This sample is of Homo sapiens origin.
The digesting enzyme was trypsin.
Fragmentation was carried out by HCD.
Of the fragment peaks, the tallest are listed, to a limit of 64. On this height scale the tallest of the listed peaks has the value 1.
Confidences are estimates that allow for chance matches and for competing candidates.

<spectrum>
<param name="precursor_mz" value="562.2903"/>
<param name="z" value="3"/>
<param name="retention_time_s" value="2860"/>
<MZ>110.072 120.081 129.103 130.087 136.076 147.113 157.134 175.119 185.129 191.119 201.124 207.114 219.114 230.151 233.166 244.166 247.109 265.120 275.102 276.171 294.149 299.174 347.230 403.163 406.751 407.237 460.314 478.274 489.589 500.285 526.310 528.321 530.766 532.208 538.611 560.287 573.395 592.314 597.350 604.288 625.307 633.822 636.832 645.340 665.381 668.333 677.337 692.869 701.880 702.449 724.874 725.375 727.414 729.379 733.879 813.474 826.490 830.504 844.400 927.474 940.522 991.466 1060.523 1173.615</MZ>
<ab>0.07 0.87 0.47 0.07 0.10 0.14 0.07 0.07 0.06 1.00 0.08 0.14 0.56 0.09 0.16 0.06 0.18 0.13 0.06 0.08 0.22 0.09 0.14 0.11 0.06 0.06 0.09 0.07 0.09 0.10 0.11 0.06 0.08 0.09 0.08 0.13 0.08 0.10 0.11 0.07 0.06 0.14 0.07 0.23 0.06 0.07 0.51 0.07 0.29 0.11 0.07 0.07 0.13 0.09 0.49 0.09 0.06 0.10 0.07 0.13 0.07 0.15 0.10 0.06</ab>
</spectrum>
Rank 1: AFLSFKFDHNAIM(ox)K (99%)
Chemical formula: C79H117N19O20S
Calculated monoisotopic mass: 1683.8443 Da
Mass error: +2.8 ppm
Share of listed intensity explained: 70%
Cleavages seen: 13 of 13
Species: Homo sapiens
What each peak is:
191.119  a2+
120.081  immonium F
219.114  b2+
677.337  y11++
733.879  y12++
129.103  y1-H2O+
701.880  y12-CH4SO++
645.340  y11-CH4SO++
294.149  y2+
991.466  y8+
147.113  y1+
633.822  y10++
927.474  y8-CH4SO+
560.287  y9++
592.314  y5+
299.174  int. NAI
489.589  y12+++
729.379  y6+
230.151  y2-CH4SO+
276.171  int. FK
201.124  int. LS
538.611  y13+++
725.375  y12-NH3++
478.274  y4+
724.874  y12-H2O++
110.072  immonium H
844.400  y7+
668.333  y11-H2O++
130.087  y1-NH3+
157.134  int. AI-CO
185.129  int. AI
625.307  y10-NH3++
407.237  y3+